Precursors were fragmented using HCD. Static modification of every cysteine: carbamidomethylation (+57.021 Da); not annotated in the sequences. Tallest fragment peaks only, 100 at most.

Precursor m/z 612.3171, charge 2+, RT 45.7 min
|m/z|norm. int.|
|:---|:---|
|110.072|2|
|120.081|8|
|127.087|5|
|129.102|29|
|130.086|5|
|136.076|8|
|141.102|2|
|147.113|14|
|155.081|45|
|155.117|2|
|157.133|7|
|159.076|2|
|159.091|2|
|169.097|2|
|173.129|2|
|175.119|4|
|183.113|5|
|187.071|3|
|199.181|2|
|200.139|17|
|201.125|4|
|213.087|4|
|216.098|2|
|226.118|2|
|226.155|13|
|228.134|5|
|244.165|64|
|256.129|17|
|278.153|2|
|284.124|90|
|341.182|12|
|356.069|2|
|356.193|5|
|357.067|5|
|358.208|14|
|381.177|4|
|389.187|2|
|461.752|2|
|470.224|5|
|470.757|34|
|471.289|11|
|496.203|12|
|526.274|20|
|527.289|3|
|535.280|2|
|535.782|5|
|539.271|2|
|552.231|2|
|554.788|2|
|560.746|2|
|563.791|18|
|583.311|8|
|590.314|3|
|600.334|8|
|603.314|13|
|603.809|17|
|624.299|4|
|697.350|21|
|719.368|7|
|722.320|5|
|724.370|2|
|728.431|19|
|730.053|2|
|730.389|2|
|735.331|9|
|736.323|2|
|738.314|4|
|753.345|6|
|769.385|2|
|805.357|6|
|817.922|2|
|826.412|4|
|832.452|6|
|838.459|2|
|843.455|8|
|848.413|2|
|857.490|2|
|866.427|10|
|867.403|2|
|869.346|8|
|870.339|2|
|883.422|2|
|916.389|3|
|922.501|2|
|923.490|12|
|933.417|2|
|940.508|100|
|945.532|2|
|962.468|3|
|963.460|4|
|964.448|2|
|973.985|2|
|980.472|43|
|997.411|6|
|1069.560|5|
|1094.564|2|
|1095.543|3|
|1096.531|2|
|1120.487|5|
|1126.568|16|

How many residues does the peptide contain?
11 residues.

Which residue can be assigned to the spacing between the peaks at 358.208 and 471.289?
A residue mass of 113.084, that of leucine or isoleucine (L/I), matches the observed gap of 113.081.

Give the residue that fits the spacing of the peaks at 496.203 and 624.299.
The residue mass of lysine (K) is 128.095, which matches the gap of 128.096.

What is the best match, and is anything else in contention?
PGEPDKELNPK, probability 0.99

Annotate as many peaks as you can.
  940.51 y8+
  284.12 b3+
  244.17 y2+
  155.08 b2+
  980.47 b9+
  470.76 y8++
  129.10 y1-H2O+
  697.35 int PDKELN
  526.27 y9-H2O++
  728.43 y6+
  563.79 y10++
  603.81 precursor-NH3++
  256.13 a3+
  200.14 int LN-CO
  1126.57 y10+
  358.21 y3+
  147.11 y1+
  603.31 precursor-H2O++
  226.16 y2-H2O+
  496.20 b5+
  341.18 y3-NH3+
  923.49 y8-NH3+
  471.29 y4+
  866.43 b8+
  735.33 b7-H2O+
  600.33 y5+
  583.31 y5-NH3+
  843.46 y7+
  753.35 b7+
  127.09 a2+
  130.09 y1-NH3+
  1069.56 y9+
  228.13 int LN
  470.22 int EPDK
  381.18 b4+
  213.09 int PD
  624.30 b6+
  187.07 int GE
  461.75 y8-H2O++
  159.08 int GE-CO
  922.50 y8-H2O+
  848.41 b8-H2O+
  535.28 y9++
  554.79 y10-H2O++